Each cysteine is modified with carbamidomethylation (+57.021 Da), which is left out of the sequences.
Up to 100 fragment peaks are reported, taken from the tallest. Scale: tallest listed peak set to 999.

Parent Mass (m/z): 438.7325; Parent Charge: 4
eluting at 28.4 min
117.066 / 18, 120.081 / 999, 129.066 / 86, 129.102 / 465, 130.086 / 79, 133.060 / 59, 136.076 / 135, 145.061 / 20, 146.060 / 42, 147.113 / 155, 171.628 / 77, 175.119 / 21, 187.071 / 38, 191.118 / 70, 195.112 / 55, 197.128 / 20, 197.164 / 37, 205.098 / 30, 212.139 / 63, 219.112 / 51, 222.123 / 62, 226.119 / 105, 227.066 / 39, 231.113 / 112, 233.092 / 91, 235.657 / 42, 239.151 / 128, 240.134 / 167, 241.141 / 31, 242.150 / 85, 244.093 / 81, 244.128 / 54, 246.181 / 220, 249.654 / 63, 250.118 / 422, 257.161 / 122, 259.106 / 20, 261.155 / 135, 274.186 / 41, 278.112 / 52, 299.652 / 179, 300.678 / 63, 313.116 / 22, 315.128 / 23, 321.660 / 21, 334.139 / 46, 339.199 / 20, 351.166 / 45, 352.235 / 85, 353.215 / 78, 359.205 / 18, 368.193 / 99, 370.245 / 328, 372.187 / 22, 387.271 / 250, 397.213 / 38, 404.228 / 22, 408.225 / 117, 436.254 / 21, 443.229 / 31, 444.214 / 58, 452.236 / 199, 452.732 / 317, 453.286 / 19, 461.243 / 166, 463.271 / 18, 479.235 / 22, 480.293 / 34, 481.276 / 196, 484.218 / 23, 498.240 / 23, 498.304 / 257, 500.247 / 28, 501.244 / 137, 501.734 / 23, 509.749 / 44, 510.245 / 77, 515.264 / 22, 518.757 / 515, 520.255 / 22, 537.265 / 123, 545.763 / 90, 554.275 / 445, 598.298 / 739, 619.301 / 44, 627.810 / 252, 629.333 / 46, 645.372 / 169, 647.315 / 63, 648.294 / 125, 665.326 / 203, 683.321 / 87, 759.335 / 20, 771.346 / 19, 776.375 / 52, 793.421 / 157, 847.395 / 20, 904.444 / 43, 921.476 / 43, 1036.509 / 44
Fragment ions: 147.113 y1 | 261.155 y2 | 408.225 y3 | 537.265 y4 | 665.326 y5 | 793.421 y6 | 397.213 y6^2+ | 921.476 y7 | 461.243 y7^2+ | 1036.509 y8 | 518.757 y8^2+ | 554.275 y9^2+ | 627.810 y10^2+ | 257.161 b2 | 370.245 b3 | 498.304 b4 | 249.654 b4^2+ | 645.372 b5 | 129.102 y1-H2O | 130.086 y1-NH3 | 244.128 y2-NH3 | 647.315 y5-H2O | 648.294 y5-NH3 | 904.444 y7-NH3 | 452.236 y7-H2O^2+ | 452.732 y7-NH3^2+ | 509.749 y8-H2O^2+ | 510.245 y8-NH3^2+ | 545.763 y9-NH3^2+ | 619.301 y10-NH3^2+ | 683.321 y11-NH3^2+ | 239.151 b2-H2O | 240.134 b2-NH3 | 120.081 b2-H2O^2+ | 352.235 b3-H2O | 353.215 b3-NH3 | 480.293 b4-H2O | 481.276 b4-NH3 | 241.141 b4-NH3^2+ | 187.071 int AD | 191.118 int FA-CO | 219.112 int FA | 242.150 int QI | 244.093 int DQ | 315.128 int ADQ | 334.139 int FAD | 372.187 int DQK | 500.247 int DQKQ
Potential peptides: {"KQIQFADQKQEFNK": 0.99}
Mods: none; Formula: C78H122N22O24; Precursor mass error: +0.4 ppm; Intensity explained: 65%; Bonds covered: 12 of 13; Source protein: Adenosylhomocysteinase 3 (AHCYL2, Q96HN2); Position in protein: 121-134; Protein's organism: Homo sapiens; Neutral mass: 1750.901 Da

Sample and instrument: The biological material was derived from Homo sapiens. The proteins had been digested by trypsin. These are HCD spectra.